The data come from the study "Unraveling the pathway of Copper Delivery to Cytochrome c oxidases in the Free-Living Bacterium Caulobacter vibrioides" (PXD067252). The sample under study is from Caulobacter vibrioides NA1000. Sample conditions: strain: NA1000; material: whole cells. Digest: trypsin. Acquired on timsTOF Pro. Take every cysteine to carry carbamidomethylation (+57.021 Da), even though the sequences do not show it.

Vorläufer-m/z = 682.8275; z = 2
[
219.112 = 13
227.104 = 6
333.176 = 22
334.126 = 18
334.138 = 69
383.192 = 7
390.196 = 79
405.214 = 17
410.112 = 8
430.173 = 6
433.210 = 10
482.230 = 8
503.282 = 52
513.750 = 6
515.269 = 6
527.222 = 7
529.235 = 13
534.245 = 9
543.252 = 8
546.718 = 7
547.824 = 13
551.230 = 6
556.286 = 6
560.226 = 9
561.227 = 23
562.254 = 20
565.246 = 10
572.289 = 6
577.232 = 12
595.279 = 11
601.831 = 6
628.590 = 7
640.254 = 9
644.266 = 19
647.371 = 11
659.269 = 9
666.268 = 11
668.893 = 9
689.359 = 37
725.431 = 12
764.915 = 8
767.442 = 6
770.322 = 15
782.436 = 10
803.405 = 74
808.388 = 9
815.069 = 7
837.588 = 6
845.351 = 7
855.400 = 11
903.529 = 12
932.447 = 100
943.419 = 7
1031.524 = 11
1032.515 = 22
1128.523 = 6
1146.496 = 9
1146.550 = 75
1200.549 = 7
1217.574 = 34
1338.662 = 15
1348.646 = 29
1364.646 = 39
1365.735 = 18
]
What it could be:
#1 FADVENWLGDAK, probability 0.99
Explained intensity: 60%
Species: Caulobacter vibrioides
Precursor neutral mass: 1363.640 Da
Assigned peaks:
219.112  b2
333.176  y3
334.138  b3
390.196  y4
405.214  a4
430.173  int. ENW
433.210  b4
503.282  y5
543.252  int. ENWL
562.254  b5
659.269  b6-NH3
689.359  y6
803.405  y7
845.351  b7-NH3
932.447  y8
1031.524  y9
1128.523  y10-H2O
1146.550  y10
1200.549  b11-H2O
1217.574  y11
1364.646  parent